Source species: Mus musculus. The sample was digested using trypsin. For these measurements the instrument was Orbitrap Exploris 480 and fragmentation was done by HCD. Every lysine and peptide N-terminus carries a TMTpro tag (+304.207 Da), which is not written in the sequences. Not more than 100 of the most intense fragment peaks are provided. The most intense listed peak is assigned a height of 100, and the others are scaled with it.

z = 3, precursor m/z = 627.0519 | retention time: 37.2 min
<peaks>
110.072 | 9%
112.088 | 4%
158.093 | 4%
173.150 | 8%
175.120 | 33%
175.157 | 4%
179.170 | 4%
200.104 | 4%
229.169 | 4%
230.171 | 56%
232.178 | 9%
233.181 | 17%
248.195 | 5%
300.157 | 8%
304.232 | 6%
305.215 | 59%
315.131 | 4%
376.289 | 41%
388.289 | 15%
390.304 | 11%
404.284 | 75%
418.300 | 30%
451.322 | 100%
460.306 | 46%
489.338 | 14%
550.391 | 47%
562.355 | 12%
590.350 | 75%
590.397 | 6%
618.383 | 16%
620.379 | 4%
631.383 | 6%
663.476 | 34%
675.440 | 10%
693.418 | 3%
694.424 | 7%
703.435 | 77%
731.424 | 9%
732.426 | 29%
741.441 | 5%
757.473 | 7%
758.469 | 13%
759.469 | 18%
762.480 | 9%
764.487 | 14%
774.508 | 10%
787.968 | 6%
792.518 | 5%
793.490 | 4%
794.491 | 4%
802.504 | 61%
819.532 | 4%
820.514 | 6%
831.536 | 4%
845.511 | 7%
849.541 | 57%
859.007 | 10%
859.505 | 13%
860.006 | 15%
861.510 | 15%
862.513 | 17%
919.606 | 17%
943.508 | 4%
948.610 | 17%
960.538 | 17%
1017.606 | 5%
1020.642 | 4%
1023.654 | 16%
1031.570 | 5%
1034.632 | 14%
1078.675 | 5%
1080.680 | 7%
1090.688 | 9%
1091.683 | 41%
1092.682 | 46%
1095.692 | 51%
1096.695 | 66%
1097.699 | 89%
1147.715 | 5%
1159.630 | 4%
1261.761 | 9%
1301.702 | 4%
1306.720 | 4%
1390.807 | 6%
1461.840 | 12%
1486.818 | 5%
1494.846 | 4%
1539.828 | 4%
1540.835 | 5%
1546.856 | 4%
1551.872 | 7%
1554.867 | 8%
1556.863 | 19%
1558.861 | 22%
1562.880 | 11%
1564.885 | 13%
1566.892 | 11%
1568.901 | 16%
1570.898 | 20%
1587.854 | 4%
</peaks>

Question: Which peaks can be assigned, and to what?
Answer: y1+ = 175.120, y5+ = 919.606, y5++ = 460.306, y6+ = 1034.632, y7+ = 1147.715, y8+ = 1261.761, y8++ = 631.383, y9+ = 1390.807, y10+ = 1461.840, y10++ = 731.424, b1+ = 418.300, b2+ = 489.338, b3+ = 618.383, b4+ = 732.426, b5+ = 845.511, b6+ = 960.538, b7+ = 1031.570, b8+ = 1159.630, y1-NH3+ = 158.093, y2-NH3+ = 590.397, y4-NH3+ = 831.536, y6-NH3+ = 1017.606, b6-NH3+ = 943.508, a1+ = 390.304, immonium R-NH3 = 112.088, cleaved tag = 305.215

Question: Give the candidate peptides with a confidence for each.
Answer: LAENIDAQLKR
Probability: 0.99